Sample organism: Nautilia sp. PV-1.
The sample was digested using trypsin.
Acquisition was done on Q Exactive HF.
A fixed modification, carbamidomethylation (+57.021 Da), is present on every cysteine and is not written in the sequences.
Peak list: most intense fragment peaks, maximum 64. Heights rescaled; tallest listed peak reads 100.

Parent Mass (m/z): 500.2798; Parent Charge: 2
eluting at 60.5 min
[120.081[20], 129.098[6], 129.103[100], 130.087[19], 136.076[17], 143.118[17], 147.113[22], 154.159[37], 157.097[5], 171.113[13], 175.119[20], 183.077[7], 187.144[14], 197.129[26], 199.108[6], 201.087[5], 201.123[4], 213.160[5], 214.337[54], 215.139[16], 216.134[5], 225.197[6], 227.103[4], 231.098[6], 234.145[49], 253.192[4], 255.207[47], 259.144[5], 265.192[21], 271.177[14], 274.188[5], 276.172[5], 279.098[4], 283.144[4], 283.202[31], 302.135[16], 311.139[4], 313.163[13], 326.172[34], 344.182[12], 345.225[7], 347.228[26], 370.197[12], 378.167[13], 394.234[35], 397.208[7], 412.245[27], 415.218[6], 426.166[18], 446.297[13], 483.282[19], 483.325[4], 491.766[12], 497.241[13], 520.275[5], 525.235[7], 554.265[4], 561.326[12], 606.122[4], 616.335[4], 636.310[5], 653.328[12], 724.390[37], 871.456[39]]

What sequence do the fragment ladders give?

The precursor sits at m/z 500.2798 with charge 2+, so the neutral mass is 998.545 Da.

Here is the y series, read from the C-terminus and starting from water plus a proton (19.018):
y1 147.113: +128.095 = K
y2 234.145: +87.032 = S
y3 347.228: +113.083 = L/I
y4 446.297: +99.069 = V
y5 561.326: +115.029 = D
y6 724.390: +163.064 = Y
y7 871.456: +147.066 = F
Last y -> MH+ (whole peptide): 128.10 = K

b ladder (N-terminus first), start = proton (1.007):
b2 276.172: +275.165 = possibly F + K
b4 554.265: +278.093 = possibly D + Y, or F + M, or M + M(+15.99)
b5 653.328: +99.063 = V
Remainder from the last b ion to MH+ minus water: 328.21 = a gap, not read here

Calculated mass 998.544 Da; matched peptide KFYDVISK. Telling L from I takes more than these masses.

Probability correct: 99%
Explained peaks:
mz,ion
147.113,y1
234.145,y2
347.228,y3
446.297,y4
561.326,y5
724.390,y6
871.456,y7
276.172,b2
554.265,b4
653.328,b5
129.103,y1-H2O
130.087,y1-NH3
216.134,y2-H2O
215.139,y4-NH3²⁺
259.144,b2-NH3
636.310,b5-NH3
491.766,parent-NH3²⁺
378.167,internal YDV
415.218,internal DVIS
426.166,internal FYD
525.235,internal FYDV
120.081,Imm-F
136.076,Imm-Y